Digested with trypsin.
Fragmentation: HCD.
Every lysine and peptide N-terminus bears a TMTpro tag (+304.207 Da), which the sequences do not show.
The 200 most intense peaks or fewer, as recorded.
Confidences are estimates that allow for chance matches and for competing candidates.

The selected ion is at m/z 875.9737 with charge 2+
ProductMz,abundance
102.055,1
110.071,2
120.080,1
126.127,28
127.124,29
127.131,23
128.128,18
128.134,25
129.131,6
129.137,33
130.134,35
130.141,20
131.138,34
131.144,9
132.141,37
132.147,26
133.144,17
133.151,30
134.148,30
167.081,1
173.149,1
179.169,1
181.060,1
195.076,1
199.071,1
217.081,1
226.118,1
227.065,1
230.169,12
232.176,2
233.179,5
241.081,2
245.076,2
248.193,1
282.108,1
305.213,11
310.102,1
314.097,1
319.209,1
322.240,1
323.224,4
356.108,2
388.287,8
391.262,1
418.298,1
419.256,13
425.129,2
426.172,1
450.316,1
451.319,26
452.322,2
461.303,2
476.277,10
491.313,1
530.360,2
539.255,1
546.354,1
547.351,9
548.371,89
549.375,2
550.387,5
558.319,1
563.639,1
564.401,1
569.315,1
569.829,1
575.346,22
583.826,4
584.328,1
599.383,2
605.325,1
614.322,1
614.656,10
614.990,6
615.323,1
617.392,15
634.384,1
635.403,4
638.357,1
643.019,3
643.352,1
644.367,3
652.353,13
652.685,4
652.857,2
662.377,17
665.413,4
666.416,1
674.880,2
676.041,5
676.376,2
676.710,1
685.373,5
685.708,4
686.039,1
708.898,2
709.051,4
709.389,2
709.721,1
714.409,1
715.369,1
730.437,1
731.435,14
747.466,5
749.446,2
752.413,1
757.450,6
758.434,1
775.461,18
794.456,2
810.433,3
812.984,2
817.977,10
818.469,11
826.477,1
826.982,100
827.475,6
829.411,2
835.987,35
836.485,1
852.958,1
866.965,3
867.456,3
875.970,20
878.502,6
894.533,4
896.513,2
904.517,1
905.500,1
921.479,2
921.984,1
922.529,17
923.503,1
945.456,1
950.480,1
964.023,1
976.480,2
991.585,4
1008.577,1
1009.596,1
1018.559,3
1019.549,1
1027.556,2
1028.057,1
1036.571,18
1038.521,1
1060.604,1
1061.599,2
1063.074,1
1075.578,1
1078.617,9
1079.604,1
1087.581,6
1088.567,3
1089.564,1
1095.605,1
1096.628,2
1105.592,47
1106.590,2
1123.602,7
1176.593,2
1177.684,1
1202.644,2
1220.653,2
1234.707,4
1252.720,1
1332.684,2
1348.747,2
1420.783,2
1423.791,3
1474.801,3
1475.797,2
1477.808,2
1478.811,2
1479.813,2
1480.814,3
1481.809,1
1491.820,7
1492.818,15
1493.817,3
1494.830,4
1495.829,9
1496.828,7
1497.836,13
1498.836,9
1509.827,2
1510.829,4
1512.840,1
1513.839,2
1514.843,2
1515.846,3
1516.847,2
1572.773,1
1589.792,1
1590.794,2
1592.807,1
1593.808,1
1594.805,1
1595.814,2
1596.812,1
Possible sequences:
1. NGVSLFNS[Phospho]PK	0.99
Formula: C63[13C]14H126N15[15N]4O24P
Precursor mass error: +1.0 ppm
Explained intensity: 70%
Bond coverage: 9 of 9
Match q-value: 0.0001
Precursor neutral mass: 1749.933 Da
Stretches of unproven order: none
Explained peaks: 120.080 (Imm-F), 126.127 (tag reporter), 127.124 (tag reporter), 127.131 (tag reporter), 128.128 (tag reporter), 128.134 (tag reporter), 129.131 (tag reporter), 129.137 (tag reporter), 130.134 (tag reporter), 130.141 (tag reporter), 131.138 (tag reporter), 131.144 (tag reporter), 132.141 (tag reporter), 132.147 (tag reporter), 133.144 (tag reporter), 133.151 (tag reporter), 134.148 (tag reporter), 305.213 (intact tag), 391.262 (a1), 419.256 (b1), 451.319 (y1), 452.322 (y1 13C), 476.277 (b2), 530.360 (y2-H2O), 547.351 (a3), 548.371 (y2), 549.375 (y2 13C), 558.319 (b3-NH3), 575.346 (b3), 617.392 (y3-H3PO4), 634.384 (a4), 644.367 (b4-H2O), 662.377 (b4), 715.369 (y3), 731.435 (y4-H3PO4), 747.466 (a5), 757.450 (b5-H2O), 758.434 (b5-NH3), 775.461 (b5), 826.982 (precursor-H3PO4^2), 829.411 (y4), 866.965 (precursor-H2O^2), 867.456 (precursor-NH3^2), 875.970 (precursor^2), 878.502 (y5-H3PO4), 894.533 (a6), 904.517 (b6-H2O), 905.500 (b6-NH3), 922.529 (b6), 976.480 (y5), 991.585 (y6-H3PO4), 1008.577 (a7), 1018.559 (b7-H2O), 1019.549 (b7-NH3), 1036.571 (b7), 1078.617 (y7-H3PO4), 1105.592 (b8-H3PO4), 1106.590 (b8-H3PO4 13C), 1176.593 (y7), 1177.684 (y8-H3PO4), 1202.644 (b9-H3PO4), 1234.707 (y9-H3PO4), 1332.684 (y9)